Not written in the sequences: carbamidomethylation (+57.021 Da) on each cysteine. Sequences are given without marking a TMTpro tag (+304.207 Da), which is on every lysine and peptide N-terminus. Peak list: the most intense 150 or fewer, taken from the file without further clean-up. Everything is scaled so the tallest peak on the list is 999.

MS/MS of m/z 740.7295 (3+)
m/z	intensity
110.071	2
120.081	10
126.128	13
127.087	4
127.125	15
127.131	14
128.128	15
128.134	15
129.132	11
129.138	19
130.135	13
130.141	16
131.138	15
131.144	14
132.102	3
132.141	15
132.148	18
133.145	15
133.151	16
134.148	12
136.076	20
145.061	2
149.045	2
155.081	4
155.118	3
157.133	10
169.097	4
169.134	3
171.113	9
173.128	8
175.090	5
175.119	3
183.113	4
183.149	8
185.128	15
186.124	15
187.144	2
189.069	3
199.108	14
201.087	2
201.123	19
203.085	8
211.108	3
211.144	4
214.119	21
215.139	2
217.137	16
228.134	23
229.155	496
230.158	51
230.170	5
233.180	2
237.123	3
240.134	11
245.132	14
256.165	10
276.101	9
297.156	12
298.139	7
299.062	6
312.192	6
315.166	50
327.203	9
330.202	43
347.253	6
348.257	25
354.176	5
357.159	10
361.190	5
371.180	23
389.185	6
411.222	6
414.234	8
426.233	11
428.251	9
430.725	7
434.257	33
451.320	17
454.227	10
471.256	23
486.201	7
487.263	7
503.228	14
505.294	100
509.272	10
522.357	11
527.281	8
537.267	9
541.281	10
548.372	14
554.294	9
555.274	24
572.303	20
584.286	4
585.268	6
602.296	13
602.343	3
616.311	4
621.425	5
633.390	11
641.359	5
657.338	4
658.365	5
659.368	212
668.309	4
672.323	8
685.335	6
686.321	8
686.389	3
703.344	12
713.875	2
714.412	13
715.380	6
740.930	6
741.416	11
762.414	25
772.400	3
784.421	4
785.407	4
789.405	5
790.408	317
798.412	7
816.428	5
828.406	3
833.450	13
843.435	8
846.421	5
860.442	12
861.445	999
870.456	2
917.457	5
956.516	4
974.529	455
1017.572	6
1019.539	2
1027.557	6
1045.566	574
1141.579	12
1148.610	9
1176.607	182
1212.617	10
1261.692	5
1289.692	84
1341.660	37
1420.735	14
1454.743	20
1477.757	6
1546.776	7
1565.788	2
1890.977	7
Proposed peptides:
* EAPGMALAMLMGSLNVTPL, probability 99%
Modifications: only the fixed ones | Monoisotopic mass: 2219.1689 Da | Intensity explained: 87% | Bonds covered: 14 of 18 | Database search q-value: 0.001 | Organism: Rattus norvegicus | Neutral mass: 2219.167 Da | Termini: one end was not made by the enzyme | Order not fixed by the main ion series: S13-V16, P18-L19
Labelled peaks:
- y2, 229.155
- y3, 330.202
- b1, 434.257
- b2, 505.294
- b3, 602.343
- b4, 659.368
- b5, 790.408
- b6, 861.445
- b7, 974.529
- b8, 1045.566
- b9, 1176.607
- b10, 1289.692
- b11, 1420.735
- b12, 1477.757
- b16, 1890.977
- y2-H2O, 211.144
- y3-H2O, 312.192
- b4-H2O, 641.359
- b5-H2O, 772.400
- b6-H2O, 843.435
- b7-H2O, 956.516
- b8-H2O, 1027.557
- b13-H2O, 1546.776
- a5, 762.414
- a6, 833.450
- a8, 1017.572
- a9, 1148.610
- a10, 1261.692
- int PG-CO, 127.087
- int GS, 145.061
- int PG, 155.081
- int AL-CO, 157.133
- int AP, 169.097
- int TP-CO, 171.113
- int SL-CO, 173.128
- int MA-CO, 175.090
- int SL-H2O, 183.113
- int AL, 185.128
- int NV-CO, 186.124
- int GM, 189.069
- int TP, 199.108
- int SL, 201.123
- int MA, 203.085
- int NV, 214.119
- int ML-CO, 217.137
- int LN, 228.134
- int ML, 245.132
- int ALA, 256.165
- int MGS, 276.101
- int SLN-H2O, 297.156
- int SLN, 315.166
- int LNV, 327.203
- int APGM, 357.159
- int LMGS, 389.185
- int SLNV, 414.234
- int LNVT, 428.251
- int PGMALA, 541.281
- reporter ion, 126.128
- reporter ion, 127.125
- reporter ion, 127.131
- reporter ion, 128.128
- reporter ion, 128.134
- reporter ion, 129.132
- reporter ion, 129.138
- reporter ion, 130.135
- reporter ion, 130.141
- reporter ion, 131.138
- reporter ion, 131.144
- reporter ion, 132.141
- reporter ion, 132.148
- reporter ion, 133.145
- reporter ion, 133.151
- reporter ion, 134.148
- y2 13C, 230.158

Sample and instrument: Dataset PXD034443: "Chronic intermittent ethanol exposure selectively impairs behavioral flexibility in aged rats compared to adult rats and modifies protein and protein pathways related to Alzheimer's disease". Taxonomy: Rattus norvegicus. The sample: material: hippocampus; time: young adult (8 weeks old at start); tmt mix: ethanol gavage and water gavage rats; fraction: 22. The peptides come from proteins digested with trypsin. Measurements were performed with Q Exactive HF as the instrument.